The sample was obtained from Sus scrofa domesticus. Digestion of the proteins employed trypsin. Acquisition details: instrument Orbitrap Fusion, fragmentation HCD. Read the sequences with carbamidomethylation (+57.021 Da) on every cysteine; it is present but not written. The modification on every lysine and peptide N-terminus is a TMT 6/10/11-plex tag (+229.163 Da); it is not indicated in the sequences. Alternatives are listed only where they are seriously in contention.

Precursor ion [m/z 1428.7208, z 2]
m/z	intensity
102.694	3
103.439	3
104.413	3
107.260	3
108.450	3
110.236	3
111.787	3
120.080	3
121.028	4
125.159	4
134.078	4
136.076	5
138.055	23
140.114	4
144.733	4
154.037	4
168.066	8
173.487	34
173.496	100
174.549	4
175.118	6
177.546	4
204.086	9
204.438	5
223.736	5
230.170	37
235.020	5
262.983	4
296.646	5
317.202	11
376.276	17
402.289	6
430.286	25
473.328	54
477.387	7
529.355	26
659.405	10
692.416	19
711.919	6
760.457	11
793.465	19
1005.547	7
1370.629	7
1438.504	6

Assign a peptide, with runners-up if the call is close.
SLVYTPDYDSFTLDSYTWPK - 0.99

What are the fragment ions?
120.080 is immonium F, 136.076 is immonium Y, 230.170 is whole tag, 317.202 is b1, 376.276 is y1, 402.289 is a2, 430.286 is b2, 473.328 is y2, 529.355 is b3, 659.405 is y3, 692.416 is b4, 760.457 is y4, 793.465 is b5, 1005.547 is b7

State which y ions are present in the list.
y1, y2, y3 and y4.

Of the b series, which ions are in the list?
b1, b2, b3, b4, b5 and b7.

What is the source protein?
Malic enzyme (A0A8D0P6J2), residues 606 to 625; number of other genes with the same peptide: 15.

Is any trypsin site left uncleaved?
It has none.